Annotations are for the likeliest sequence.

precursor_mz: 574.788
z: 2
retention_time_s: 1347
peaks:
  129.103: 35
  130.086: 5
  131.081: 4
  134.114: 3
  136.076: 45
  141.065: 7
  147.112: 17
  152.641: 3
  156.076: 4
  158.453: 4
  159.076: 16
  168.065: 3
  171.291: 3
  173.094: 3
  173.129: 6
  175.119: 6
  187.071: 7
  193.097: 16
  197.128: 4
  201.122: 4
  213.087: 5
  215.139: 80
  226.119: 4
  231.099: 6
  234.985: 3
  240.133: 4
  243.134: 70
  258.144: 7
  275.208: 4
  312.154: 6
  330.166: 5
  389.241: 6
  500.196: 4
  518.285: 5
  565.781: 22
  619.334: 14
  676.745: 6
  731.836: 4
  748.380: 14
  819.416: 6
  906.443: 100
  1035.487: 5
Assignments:
ion	m/z
y1 +K	147.11
y3 +LE	389.24
y4 +E	518.29
y5 +T	619.33
y6 +E	748.38
y7 +A	819.42
y8 +S	906.44
y9 +E	1035.49
b2 +LE	243.13
b3 +S	330.17
y1-H2O	129.10
y1-NH3	130.09
y2-H2O	258.14
b3-H2O	312.15
a2	215.14
prec-H2O++	565.78
internal SA-CO	131.08
internal SA-H2O	141.07
internal SA	159.08
internal ET-H2O	213.09
internal ET	231.10
Shortlist:
* LESAETELEK	confident, 99%
Chemical formula: C48H81N11O21 | Cleavages seen: 8 of 9 | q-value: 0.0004 | Source protein: Lamin-like protein (lmnB, Q54HI5) | Location: 150-159 | Observed mass: 1147.561 Da | Residues the ladder does not order: L8-E9

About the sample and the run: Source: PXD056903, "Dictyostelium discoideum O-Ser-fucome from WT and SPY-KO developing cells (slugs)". Source organism: Dictyostelium discoideum. O-fucosylated proteins of Dictyostelium discoideum slugs were captured by immunoprecipitation with anti-O-Ser-fucose antibodies. Wild-type AX3 was compared with a spy knockout lacking the O-fucosyltransferase, using three biological replicates with three technical replicates each. The sample: strain: AX3; genotype: wild type; treatment: immunoprecipitation with anti-O-Ser-fucose antibody; extract: anti-FOS immunoprecipitate. Proteins were digested with trypsin. Fragment spectra were generated by HCD and measured on Q Exactive Plus.